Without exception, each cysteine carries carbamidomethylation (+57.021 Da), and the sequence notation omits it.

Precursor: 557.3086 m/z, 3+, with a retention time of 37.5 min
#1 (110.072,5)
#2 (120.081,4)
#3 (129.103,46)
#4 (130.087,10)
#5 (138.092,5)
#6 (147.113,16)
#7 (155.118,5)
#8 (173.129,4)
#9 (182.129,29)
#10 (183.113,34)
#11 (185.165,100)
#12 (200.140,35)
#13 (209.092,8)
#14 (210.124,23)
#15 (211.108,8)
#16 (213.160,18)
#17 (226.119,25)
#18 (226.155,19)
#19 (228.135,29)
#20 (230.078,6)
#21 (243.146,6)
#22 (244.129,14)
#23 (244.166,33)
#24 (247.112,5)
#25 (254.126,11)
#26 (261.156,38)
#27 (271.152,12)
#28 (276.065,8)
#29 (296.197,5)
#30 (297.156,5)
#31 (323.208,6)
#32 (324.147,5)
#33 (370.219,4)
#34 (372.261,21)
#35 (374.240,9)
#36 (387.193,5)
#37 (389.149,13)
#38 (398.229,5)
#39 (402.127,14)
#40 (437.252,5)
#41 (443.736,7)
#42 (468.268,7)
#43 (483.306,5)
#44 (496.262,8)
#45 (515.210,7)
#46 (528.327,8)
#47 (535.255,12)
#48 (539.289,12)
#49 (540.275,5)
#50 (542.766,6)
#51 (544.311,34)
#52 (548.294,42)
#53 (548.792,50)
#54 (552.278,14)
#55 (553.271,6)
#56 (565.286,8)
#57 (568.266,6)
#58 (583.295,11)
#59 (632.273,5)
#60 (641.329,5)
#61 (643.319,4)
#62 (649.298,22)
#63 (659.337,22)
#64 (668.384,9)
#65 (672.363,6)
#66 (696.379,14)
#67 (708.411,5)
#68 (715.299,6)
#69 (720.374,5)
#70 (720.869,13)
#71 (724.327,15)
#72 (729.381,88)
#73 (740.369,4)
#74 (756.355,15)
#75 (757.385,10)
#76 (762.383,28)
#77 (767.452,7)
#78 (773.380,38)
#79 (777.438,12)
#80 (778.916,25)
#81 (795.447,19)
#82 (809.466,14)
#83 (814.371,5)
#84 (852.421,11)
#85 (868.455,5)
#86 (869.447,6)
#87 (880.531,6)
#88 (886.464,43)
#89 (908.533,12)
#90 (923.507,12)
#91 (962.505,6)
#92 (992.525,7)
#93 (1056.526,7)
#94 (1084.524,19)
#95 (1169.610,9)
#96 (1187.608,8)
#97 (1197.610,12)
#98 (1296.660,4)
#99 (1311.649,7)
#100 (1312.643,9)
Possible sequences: {"LVNRPQSILN(+0.98)CINK": "98%"}
Modifications: deamidation on N10; Molecular formula: C71H124N22O22S; Cleavages seen: 11 of 13; Observed mass: 1668.904 Da; Stretches of unproven order: P5-Q6, N10-C11
Explained peaks: 185.17 = a2, 729.38 = y12++, 129.10 = y1-H2O, 261.16 = y2, 762.38 = y6, 778.92 = y13++, 649.30 = y5, 795.45 = b7, 213.16 = b2, 147.11 = y1, 244.13 = y2-NH3, 696.38 = b12-H2O++, 720.87 = y12-NH3++, 389.15 = int. LN(+0.98)C, 908.53 = b8, 777.44 = b7-H2O, 130.09 = y1-NH3, 1169.61 = y10-H2O, 374.24 = y3, 1187.61 = y10, 496.26 = int. NRPQ, 767.45 = a7, 672.36 = y11++, 243.15 = y2-H2O, 962.51 = y8, 483.31 = b4, 398.23 = b7++, 632.27 = y5-NH3, 720.37 = y12-H2O++, 708.41 = b6, 370.22 = int. VNR

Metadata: Sample from Homo sapiens. The enzyme used for digestion was trypsin. Fragmentation mode: HCD.